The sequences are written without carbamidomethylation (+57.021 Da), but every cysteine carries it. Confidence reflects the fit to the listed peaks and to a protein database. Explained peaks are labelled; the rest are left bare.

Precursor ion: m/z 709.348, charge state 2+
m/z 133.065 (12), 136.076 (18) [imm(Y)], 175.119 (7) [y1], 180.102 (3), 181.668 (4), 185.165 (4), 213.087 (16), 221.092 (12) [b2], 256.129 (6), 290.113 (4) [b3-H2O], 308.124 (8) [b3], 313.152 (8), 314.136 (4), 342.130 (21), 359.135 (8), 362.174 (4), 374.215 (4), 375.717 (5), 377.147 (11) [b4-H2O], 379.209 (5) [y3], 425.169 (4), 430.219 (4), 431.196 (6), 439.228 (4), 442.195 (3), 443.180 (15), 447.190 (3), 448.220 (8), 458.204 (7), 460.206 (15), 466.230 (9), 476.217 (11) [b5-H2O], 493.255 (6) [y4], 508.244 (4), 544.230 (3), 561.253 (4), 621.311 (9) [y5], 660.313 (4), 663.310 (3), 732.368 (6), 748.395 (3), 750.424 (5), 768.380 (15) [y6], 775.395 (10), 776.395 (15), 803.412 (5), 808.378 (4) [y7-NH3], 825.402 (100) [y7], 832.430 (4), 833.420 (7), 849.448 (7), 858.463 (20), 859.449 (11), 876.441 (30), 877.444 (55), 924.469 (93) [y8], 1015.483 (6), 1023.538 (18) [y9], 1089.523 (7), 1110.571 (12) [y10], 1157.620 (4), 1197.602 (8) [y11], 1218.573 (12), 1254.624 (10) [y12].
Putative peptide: YGSSVVGFQNGFR (confidence 99%)
PTMs: none | Formula: C64H92N18O19 | Monoisotopic mass: 1416.6786 Da | Intensity explained: 46% | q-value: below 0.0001 | From protein: ATP-dependent 6-phosphofructokinase (pfkA, P9WID7) | Protein positions: 30-42 | Neutral mass: 1416.681 Da | Order taken from the database: G11-F12

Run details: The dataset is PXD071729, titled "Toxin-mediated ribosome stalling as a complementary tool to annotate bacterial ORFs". The sample under study is from Mycobacterium tuberculosis H37Rv. Protease: trypsin. Spectra from Orbitrap Eclipse.